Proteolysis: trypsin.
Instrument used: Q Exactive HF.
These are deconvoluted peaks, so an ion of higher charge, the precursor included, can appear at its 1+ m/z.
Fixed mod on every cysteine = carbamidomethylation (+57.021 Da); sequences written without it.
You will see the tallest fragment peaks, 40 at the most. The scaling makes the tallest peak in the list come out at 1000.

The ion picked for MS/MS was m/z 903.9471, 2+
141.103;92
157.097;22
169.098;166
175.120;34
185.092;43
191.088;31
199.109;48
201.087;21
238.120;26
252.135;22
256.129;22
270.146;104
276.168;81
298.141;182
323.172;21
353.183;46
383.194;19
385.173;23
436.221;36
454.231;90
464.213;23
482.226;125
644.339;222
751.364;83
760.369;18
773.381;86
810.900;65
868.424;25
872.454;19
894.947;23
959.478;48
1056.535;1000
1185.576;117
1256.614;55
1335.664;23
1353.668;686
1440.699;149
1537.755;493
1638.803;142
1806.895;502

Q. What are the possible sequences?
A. APTPSPAEPSVEPAAETR (0.99)

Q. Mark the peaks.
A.
mz,ion
141.10,a2
157.10,PS-CO internal
169.10,b2
175.12,y1
185.09,PS internal
199.11,PT internal
201.09,AE internal
238.12,SPA-H2O internal
252.14,b3-H2O
256.13,SPA internal
270.15,b3
276.17,y2
298.14,PAE internal
353.18,PSPA internal
383.19,PTPS internal
385.17,SPAE internal
436.22,b5-H2O
454.23,b5
482.23,PSPAE internal
644.34,y6
751.36,b8
760.37,y15-H2O^2
773.38,y7
810.90,y16-H2O^2
868.42,y17^2
872.45,y8
894.95,parent-H2O^2
959.48,y9
1056.54,y10
1185.58,y11
1256.61,y12
1335.66,y13-H2O
1353.67,y13
1440.70,y14
1537.76,y15
1638.80,y16
1806.90,parent

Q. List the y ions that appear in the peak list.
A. y1, y2, y6, y7, y8, y9, y10, y11, y12, y13, y14, y15, y16 and y17.